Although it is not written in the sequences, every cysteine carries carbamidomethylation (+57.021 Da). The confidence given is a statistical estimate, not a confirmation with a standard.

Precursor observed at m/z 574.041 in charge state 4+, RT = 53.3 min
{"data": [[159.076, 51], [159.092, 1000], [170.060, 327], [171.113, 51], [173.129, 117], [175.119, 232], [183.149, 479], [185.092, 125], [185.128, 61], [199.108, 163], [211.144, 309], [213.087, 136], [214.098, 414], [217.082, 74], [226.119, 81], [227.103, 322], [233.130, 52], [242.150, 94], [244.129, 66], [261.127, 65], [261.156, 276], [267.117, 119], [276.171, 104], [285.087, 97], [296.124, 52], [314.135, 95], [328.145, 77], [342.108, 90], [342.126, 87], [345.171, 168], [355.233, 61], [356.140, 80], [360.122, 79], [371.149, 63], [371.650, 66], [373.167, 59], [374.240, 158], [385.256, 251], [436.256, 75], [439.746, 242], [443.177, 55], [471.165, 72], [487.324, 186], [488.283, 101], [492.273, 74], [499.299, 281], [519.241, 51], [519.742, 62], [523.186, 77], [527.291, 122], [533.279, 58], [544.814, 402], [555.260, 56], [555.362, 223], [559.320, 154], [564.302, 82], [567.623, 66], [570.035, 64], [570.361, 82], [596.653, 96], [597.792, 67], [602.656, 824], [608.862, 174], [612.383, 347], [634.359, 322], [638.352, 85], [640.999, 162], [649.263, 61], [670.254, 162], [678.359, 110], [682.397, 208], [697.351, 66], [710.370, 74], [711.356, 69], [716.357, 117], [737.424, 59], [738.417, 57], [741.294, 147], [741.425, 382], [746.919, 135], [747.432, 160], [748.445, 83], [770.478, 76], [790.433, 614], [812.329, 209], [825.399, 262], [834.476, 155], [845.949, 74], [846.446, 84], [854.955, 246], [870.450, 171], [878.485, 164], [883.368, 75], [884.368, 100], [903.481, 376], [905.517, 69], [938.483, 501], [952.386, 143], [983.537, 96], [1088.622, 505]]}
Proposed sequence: WWDPESEFKPLHELNPLR [99%]
Modified residues: none | Chemical formula: C108H153N27O29 | Monoisotopic mass: 2292.1328 Da | Share of listed intensity explained: 54% | Bonds covered: 14 of 17 | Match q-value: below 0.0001 | Protein: Ubiquinone biosynthesis O-methyltransferase (ubiG, Q0KDI7) | Protein positions: 38-55 | Precursor neutral mass: 2292.135 Da | Residues whose order the peaks leave open: P10-L11, P16-L17
Ions assigned: imm(W) (159.09), y1 (175.12), int. PL-28 (183.15), int. DP-28 (185.09), int. PE-28 (199.11), int. PL (211.14), int. DP (213.09), int. ES (217.08), int. PE (227.10), int. FK (276.17), int. PES-18 (296.12), int. PES (314.14), a2 (345.17), b2 (373.17), y3 (385.26), y7^2 (439.75), int. PESE (443.18), y4 (499.30), y13^3 (527.29), y9^2 (544.81), y15^3 (602.66), y10^2 (608.86), y5 (612.38), y16^3 (641.00), y11^2 (682.40), y6 (741.43), y12^2 (746.92), y13^2 (790.43), y14-18^2 (845.95), y14-17^2 (846.45), y14^2 (854.96), y7 (878.49), y15^2 (903.48), y9 (1088.62)

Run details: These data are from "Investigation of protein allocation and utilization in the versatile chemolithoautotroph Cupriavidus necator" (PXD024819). Species sampled: Cupriavidus necator H16. Conditions of this sample: strain: H16 (DSM 428); genome: GCA_000009285.2; material: whole cells; setting: chemostat steady state; medium: minimal medium, ammonium limitation (fructose carbon source); dilution rate: 0.25 per hour. Digestion of the proteins employed trypsin. Instrument and fragmentation method: Q Exactive HF, HCD.